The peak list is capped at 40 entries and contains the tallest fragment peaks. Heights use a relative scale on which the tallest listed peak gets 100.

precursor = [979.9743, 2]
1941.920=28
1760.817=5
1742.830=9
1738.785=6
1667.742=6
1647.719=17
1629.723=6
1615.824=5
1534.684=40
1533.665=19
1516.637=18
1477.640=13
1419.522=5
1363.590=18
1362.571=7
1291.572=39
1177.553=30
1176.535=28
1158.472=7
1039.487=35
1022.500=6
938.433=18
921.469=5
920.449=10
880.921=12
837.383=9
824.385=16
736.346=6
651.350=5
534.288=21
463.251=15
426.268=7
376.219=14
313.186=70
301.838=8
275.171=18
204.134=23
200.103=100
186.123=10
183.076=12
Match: AQILGNAN[+0.9840]HTTTSDASTAGK (0.95)
Modified residues: deamidation on N8
Chemical formula: C79H131N25O33
Monoisotopic mass: 1957.9341 Da
Error: -0.0 ppm
From protein: Uncharacterized protein (SMACR_00375, A0A8S8ZR88)
Protein's organism: Sordaria macrospora
Neutral mass: 1957.934 Da
Order not shown by the fragments: A1-Q2, G5-A7, S13-D14, G19-K20
Fragment annotation:
183.08	b2-NH3
186.12	y2-H2O
200.10	b2
204.13	y2
275.17	y3
313.19	b3
376.22	y4
426.27	b4
463.25	y5
534.29	y6
651.35	b7-NH3
736.35	y8
837.38	y9
920.45	b9
938.43	y10
1039.49	y11
1176.54	y12
1291.57	y13
1516.64	y16-NH3
1533.67	y16
1629.72	y17-NH3
1667.74	b17-NH3
1738.79	b18-NH3
1742.83	y18-NH3

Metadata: The biological material was derived from Sordaria macrospora. Conditions of this sample: strain: R19027 (wild type); genotype: wild type; genome: PRJNA391581; material: mycelium; time: 7 days; medium: BMM liquid medium; method: trypsin digestion, pH 8. The protease used was trypsin.